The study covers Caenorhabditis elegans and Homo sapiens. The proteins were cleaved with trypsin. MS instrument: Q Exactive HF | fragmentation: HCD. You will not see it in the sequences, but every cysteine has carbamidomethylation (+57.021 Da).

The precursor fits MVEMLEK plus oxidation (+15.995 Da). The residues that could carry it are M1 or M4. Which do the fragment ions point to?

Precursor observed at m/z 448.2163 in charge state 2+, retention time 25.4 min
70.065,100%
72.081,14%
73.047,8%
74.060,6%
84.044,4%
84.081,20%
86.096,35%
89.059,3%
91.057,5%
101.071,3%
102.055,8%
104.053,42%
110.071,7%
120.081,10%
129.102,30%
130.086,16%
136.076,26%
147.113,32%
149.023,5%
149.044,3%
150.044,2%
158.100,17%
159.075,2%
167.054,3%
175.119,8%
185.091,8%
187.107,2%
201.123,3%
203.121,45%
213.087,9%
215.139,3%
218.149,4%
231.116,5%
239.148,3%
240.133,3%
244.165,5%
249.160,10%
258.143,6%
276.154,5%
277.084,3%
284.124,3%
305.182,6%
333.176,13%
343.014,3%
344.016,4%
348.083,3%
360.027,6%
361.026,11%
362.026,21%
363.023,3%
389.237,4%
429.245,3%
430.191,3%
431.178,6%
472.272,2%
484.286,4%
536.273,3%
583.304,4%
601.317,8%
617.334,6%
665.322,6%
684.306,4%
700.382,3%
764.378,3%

Putting the modification on M4 matches b2 at 231.116, y4 at 536.273 and y5 at 665.322; putting it on M1 does not. The modification is located at M4, i.e. MVEM[Oxidation]LEK.

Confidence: very strong, 99%
Labelled peaks: 72.081 (imm V); 84.044 (imm E-H2O); 84.081 (imm K-NH3); 86.096 (imm L/I); 102.055 (imm E); 104.053 (imm M); 129.102 (y1-H2O); 130.086 (y1-NH3); 147.113 (y1); 203.121 (a2); 231.116 (b2); 258.143 (y2-H2O); 276.154 (y2); 389.237 (y3); 472.272 (y4-CH4SO); 536.273 (y4); 601.317 (y5-CH4SO); 665.322 (y5); 700.382 (y6-CH4SO); 764.378 (y6)